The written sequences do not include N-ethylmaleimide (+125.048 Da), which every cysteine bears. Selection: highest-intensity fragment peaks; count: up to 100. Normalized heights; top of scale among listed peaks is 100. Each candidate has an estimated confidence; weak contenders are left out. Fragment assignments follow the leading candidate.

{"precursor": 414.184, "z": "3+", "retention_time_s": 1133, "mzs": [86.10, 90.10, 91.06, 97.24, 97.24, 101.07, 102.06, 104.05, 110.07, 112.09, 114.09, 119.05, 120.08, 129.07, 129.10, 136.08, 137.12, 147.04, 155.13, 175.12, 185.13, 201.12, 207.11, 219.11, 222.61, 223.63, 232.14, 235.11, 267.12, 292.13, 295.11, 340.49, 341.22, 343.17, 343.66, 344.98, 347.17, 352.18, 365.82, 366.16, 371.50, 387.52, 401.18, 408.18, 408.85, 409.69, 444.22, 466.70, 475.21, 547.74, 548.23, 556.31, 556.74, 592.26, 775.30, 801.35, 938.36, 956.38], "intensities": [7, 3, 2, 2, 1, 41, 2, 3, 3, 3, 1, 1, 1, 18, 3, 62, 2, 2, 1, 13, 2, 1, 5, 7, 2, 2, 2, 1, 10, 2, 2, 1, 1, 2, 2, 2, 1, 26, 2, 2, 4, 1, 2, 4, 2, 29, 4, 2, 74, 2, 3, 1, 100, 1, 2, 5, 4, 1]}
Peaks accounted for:
175.12: y(1)
223.63: y(3)²⁺
352.18: y(5)²⁺
409.69: y(6)²⁺
475.21: y(7)²⁺
556.74: y(8)²⁺
371.50: y(8)³⁺
592.26: y(9)²⁺
129.07: b(2)
292.13: b(3)
343.17: y(5)-H2O²⁺
343.66: y(5)-NH3²⁺
801.35: y(6)-NH3
401.18: y(6)-NH3²⁺
466.70: y(7)-NH3²⁺
547.74: y(8)-H2O²⁺
548.23: y(8)-NH3²⁺
101.07: a(2)
408.18: p-H2O³⁺
207.11: AY-CO internal
235.11: AY internal
267.12: YM-CO internal
295.11: YM internal
102.06: imm(E)
104.05: imm(M)
112.09: imm(R-NH3)
136.08: imm(Y)
Likeliest peptide: GAYMDQERDR (prob. 99%)
Elemental formula: C49H77N17O19S
Intensity explained: 86%
Cleavages seen: 7 of 9
Protein match: Proline dehydrogenase 1, mitochondrial (slgA, Q04499)
Species: Drosophila melanogaster
Measured neutral mass: 1239.530 Da
Stretches of unproven order: Q6-E7, R8-D9

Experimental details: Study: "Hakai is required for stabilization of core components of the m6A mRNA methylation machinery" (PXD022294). The origin of the sample is Drosophila melanogaster. Digestion: trypsin. Instrument: Q Exactive Plus (fragmentation by HCD).